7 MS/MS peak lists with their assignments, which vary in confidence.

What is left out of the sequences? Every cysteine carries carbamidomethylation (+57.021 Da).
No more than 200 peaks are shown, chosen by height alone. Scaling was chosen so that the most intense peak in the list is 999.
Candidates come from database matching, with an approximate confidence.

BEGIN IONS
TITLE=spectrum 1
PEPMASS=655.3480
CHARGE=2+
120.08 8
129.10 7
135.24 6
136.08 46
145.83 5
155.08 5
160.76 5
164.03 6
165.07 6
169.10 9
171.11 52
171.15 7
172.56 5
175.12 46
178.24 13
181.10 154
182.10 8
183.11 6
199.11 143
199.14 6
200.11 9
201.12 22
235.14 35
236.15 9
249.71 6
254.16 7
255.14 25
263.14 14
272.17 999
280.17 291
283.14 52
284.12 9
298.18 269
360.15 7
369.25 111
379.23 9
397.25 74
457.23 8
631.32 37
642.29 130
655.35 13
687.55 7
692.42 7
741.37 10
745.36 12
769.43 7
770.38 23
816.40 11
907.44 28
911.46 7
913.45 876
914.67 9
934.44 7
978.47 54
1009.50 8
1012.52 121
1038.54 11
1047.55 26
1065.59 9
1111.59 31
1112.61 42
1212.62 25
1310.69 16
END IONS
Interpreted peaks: -
Best match: no peptide assigned

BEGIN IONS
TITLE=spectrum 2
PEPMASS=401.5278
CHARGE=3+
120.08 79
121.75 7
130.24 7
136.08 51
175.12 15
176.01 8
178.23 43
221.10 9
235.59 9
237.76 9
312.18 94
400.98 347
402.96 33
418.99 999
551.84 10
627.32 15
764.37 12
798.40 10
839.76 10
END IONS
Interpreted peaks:
y(1) +R 175.12
y(2) +H 312.18
y(5) +SID 627.32
y(6) +H 764.37
immonium F 120.08
immonium Y 136.08
Best match: FYQHSIDHR
Estimated confidence: probable, 90%
Theoretical neutral mass: 1201.5629 Da

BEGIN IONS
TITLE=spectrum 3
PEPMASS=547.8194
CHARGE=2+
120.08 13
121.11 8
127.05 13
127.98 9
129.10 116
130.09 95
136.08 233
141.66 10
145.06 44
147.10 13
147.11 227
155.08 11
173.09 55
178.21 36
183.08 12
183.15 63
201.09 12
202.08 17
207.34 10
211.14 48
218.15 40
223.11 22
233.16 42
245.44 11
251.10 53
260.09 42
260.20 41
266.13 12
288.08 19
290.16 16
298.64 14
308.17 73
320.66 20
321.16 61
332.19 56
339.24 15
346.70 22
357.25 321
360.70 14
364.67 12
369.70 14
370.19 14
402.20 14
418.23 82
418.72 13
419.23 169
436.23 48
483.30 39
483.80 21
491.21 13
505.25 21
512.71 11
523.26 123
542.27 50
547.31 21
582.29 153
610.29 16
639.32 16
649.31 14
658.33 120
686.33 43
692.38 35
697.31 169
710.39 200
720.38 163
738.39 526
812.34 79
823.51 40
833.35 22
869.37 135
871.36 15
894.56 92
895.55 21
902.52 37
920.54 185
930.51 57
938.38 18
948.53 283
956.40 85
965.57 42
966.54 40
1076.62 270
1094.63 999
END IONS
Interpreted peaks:
y(1) +K 147.11
y(2) +L 260.20
y(3) +P 357.25
y(7) 823.51
y(8) +A 894.56
y(9)²⁺ +A 483.30
b(2) +EA 201.09
b(5) +ANR 542.27
b(6) +P 639.32
b(7) +V 738.39
b(7)²⁺ 369.70
b(8)²⁺ +P 418.23
b(9) +L 948.53
y(1)-H2O 129.10
y(1)-NH3 130.09
y(3)-H2O 339.24
b(2)-H2O 183.08
b(7)-H2O 720.38
b(7)-H2O²⁺ 360.70
b(9)-H2O 930.51
a(2) 173.09
a(7) 710.39
a(9) 920.54
prec 1094.63
Best match: EAANRPVPLK
Estimated confidence: confident, 98%
Theoretical neutral mass: 1093.6244 Da

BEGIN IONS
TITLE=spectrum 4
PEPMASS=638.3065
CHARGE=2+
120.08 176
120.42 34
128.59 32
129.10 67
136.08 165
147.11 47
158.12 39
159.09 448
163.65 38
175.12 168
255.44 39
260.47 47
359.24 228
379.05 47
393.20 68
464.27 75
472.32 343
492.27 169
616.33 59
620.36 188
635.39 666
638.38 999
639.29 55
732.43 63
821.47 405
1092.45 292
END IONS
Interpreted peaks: -
Best match: not identified

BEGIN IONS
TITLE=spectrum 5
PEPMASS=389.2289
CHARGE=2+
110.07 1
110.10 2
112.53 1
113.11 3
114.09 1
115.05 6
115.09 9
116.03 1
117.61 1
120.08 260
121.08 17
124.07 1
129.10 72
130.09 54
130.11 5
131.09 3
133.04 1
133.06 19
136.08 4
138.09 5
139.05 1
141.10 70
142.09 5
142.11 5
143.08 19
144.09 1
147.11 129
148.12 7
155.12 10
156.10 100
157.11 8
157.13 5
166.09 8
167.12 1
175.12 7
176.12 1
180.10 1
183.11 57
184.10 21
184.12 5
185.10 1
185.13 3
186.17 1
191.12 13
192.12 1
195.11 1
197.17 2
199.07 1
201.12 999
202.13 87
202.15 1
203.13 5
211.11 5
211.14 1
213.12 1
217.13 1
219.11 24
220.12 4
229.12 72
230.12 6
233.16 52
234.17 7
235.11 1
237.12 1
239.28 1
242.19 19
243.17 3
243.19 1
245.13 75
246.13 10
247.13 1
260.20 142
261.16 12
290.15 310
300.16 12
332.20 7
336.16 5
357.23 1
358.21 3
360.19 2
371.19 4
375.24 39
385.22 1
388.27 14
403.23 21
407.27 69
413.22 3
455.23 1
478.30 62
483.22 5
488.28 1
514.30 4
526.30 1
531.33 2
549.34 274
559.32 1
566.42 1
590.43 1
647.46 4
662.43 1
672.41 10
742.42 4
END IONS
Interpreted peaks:
y(1) +K 147.11
y(2) +I 260.20
y(3) +F 407.27
y(4) +A 478.30
y(5) +A 549.34
y(6) +I 662.43
b(2) +DI 229.12
b(3) +A 300.16
b(4) +A 371.19
y(1)-H2O 129.10
y(1)-NH3 130.09
y(2)-H2O 242.19
y(2)-NH3 243.17
b(2)-H2O 211.11
a(2) 201.12
internal AA-CO 115.09
internal AA 143.08
internal IA-CO 157.13
internal IA 185.13
internal AF-CO 191.12
internal AF 219.11
internal FI-CO 233.16
internal FI 261.16
internal AAF 290.15
internal AFI 332.20
internal IAAF 403.23
immonium F 120.08
immonium F+i 121.08
y(1)-H2O+i 130.11
y(1)-NH3+i 131.09
internal AA+i 144.09
y(1)+i 148.12
internal AF-CO+i 192.12
a(2)+i 202.13
a(2)+2i 203.13
internal AF+i 220.12
b(2)+i 230.12
internal FI-CO+i 234.17
y(2)-H2O+i 243.19
Best match: DIAAFIK
Estimated confidence: likely, 75%
Next best: DLAAFLK (unlikely, 10%)
These differ only by I and L, which have the same mass.

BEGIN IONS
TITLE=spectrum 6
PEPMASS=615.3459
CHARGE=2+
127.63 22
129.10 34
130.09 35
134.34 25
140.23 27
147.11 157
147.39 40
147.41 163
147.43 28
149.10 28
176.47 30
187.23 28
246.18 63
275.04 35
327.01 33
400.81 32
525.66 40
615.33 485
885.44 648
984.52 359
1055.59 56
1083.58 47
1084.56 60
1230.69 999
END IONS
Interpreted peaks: -
Best match: unknown

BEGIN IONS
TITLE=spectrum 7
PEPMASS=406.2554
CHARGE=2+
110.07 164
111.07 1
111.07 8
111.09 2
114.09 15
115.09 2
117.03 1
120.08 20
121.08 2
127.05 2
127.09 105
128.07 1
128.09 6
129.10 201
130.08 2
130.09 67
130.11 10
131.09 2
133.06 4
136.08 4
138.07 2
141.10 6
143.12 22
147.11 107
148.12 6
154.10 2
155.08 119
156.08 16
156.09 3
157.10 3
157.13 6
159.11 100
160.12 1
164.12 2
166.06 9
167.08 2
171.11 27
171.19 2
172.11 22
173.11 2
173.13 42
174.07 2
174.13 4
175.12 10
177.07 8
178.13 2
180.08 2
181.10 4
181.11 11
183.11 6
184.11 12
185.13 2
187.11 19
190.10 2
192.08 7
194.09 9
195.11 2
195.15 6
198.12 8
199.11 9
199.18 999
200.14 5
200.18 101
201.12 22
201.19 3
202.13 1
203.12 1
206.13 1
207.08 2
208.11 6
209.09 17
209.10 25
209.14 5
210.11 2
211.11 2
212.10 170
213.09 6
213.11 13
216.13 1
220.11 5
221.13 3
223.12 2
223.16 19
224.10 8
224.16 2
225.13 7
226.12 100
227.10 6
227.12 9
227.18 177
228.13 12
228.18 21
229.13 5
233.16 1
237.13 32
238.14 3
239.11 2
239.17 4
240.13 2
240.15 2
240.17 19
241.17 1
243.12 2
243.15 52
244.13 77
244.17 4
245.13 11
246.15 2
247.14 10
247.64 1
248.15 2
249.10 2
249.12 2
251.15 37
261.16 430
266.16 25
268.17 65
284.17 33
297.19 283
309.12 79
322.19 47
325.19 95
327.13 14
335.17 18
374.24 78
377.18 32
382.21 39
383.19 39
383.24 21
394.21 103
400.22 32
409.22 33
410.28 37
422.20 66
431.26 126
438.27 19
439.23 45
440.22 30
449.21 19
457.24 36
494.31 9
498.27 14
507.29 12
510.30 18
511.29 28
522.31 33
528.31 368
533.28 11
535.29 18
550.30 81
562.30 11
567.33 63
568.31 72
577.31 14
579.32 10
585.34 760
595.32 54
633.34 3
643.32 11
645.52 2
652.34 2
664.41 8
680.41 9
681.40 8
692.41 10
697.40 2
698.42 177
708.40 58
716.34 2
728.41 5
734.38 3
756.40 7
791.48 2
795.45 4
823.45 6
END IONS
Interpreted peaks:
y(1) +K 147.11
y(2) +N 261.16
y(3) +L 374.24
y(4) +G 431.26
y(4)²⁺ 216.13
y(5) +P 528.31
y(6) +G 585.34
y(7) +L 698.42
b(2) +LL 227.18
b(5) +GPG 438.27
y(1)-H2O 129.10
y(1)-NH3 130.09
y(2)-H2O 243.15
y(2)-NH3 244.13
y(5)-NH3 511.29
y(6)-NH3 568.31
y(7)-NH3 681.40
a(2) 199.18
a(5) 410.28
internal GP-CO 127.09
internal LG-CO 143.12
internal GP 155.08
internal LG 171.11
internal LN-CO 200.14
internal GPG 212.10
internal LN 228.13
internal LGP 268.17
internal LGPG 325.19
internal PGLN 382.21
internal GP-CO+i 128.09
y(1)-H2O+i 130.11
y(1)-NH3+i 131.09
y(1)+i 148.12
a(2)+i 200.18
a(2)+2i 201.19
internal GPG+i 213.11
b(2)+i 228.18
y(2)-NH3+i 245.13
Best match: LLGPGLNK
Estimated confidence: confident, 99%
Theoretical neutral mass: 810.4963 Da

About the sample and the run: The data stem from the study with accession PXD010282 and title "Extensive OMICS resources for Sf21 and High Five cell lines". Organisms in this study: Spodoptera frugiperda and Trichoplusia ni. Cleaved with trypsin. These are deconvoluted peaks, so an ion of higher charge, the precursor included, can appear at its 1+ m/z.